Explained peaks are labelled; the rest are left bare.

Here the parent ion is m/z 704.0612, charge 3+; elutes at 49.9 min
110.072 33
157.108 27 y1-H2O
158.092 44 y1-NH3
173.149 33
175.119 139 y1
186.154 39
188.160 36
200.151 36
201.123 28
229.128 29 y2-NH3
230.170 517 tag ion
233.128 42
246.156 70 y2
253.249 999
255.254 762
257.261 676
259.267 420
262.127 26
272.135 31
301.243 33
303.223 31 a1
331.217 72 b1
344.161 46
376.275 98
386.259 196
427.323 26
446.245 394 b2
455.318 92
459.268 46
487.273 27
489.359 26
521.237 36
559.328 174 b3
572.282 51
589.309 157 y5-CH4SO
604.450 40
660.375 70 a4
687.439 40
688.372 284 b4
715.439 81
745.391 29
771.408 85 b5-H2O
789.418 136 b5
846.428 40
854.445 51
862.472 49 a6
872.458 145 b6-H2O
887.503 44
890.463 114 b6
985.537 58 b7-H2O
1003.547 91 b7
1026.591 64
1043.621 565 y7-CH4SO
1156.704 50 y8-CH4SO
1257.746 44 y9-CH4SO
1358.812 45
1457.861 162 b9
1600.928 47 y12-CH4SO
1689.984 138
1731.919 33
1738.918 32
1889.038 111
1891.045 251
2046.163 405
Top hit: [+229.1629]-TDLETTLPK[+229.1629]PYM[+15.9949]AR 0.99
Chemical formula: C88[13C]8H158N20[15N]2O28S; Precursor error: +3.4 ppm; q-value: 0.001; Organism: Pisum sativum; Measured neutral mass: 2109.162 Da; Order not shown by the fragments: P8-K9, P10-M12

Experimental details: Species: Lathyrus oleraceus subsp. oleraceus. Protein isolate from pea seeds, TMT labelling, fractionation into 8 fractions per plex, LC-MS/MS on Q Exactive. Conditions of this sample: material: seed protein isolate. The proteins had been digested by trypsin. The mass spectrometer used for acquisition was Q Exactive.